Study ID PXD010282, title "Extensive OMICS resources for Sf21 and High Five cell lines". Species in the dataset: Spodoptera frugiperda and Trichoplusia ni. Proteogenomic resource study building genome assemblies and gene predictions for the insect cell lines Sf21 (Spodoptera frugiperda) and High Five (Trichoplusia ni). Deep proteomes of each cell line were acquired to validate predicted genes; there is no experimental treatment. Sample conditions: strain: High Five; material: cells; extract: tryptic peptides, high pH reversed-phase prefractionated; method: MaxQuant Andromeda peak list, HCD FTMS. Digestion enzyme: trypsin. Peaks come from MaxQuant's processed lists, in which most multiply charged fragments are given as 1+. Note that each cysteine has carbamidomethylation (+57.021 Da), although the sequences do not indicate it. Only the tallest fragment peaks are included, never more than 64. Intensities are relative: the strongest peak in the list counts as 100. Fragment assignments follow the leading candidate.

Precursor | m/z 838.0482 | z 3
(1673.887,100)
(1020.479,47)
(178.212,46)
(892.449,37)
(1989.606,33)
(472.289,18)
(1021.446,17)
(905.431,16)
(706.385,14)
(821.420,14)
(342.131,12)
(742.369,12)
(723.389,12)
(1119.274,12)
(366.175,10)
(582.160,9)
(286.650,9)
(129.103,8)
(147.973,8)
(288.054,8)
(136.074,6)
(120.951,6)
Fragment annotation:
y4+ 472.289
y6+ +SF 706.385
y7+ +D 821.420
y8+ +A 892.449
b7+ 742.369
b8+ +Y 905.431
internal DPE 342.131
Y immonium 136.074
Top candidate: KGEENIAYDPEDMQADSFPSIR
Probability: 0.90
Formula: C107H162N28O40S | Calculated monoisotopic mass: 2511.1224 Da | Precursor error: +0.2 ppm | Source protein: Tenascin-like protein (LOC113508544, A0A7E5X4R9) | Protein positions: 488-509 | Taxon: Trichoplusia ni | Observed mass: 2511.123 Da | Residues whose order the peaks leave open: K1-A7, D9-Q14, S17-F18, P19-R22